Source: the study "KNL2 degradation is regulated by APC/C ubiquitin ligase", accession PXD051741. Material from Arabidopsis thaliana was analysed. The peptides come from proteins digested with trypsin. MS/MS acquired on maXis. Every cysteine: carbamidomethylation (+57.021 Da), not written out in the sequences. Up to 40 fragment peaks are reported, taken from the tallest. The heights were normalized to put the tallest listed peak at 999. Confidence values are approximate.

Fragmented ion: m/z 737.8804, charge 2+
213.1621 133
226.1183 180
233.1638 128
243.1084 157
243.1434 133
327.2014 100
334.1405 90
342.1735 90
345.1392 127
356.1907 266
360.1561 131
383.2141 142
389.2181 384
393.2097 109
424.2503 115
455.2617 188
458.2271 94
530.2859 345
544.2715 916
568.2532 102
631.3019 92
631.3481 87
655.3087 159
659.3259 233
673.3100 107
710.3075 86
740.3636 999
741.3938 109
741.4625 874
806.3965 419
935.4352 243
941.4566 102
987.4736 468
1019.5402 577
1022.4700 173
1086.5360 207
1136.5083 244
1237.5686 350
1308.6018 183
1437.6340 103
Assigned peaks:
y5+ 544.2715
y9+ 987.4736
b3+ 389.2181
y10+ 1086.5360
y6-H2O+ 655.3087
a2+ 233.1638
y6+ 673.3100
Candidates, best first: {"FLQVSNLEPGNEK": "90%"}
Modifications: none; Formula: C65H103N17O22; Precursor error: -0.1 ppm; Matched intensity: 24%; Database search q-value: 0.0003; Precursor neutral mass: 1473.746 Da; Stretches of unproven order: F1-Q3, S5-L7, P9-K13